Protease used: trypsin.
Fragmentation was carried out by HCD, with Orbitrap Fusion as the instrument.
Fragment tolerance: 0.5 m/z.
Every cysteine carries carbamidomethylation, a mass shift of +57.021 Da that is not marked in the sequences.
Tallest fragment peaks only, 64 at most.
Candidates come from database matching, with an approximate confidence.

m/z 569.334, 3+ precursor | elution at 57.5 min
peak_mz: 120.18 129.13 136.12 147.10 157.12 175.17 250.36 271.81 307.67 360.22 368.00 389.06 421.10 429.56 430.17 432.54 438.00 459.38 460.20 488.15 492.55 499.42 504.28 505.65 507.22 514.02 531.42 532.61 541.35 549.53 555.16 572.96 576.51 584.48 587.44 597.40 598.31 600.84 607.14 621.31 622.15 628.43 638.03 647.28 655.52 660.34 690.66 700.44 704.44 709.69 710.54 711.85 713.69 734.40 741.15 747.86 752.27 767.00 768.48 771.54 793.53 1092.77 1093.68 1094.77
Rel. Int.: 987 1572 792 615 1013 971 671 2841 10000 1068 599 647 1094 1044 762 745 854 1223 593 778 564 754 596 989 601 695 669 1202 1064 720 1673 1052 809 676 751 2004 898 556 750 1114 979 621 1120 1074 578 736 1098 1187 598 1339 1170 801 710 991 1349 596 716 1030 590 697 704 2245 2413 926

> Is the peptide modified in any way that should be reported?
No, there is none to report.

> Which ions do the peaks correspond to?
157.12 (y1-H2O); 175.17 (y1); 250.36 (b3++); 307.67 (b4++); 421.10 (b6++); 499.42 (b3); 555.16 (b9++); 597.40 (y5); 598.31 (y5 M+1); 660.34 (b11++); 1092.77 (y10)

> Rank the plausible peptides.
WRRDPEIGVPLVLR, probability 0.99

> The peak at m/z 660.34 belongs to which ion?
The signal at m/z 660.34 is annotated b11++: the first 11 residues (WRRDPEIGVPL), charge 2+.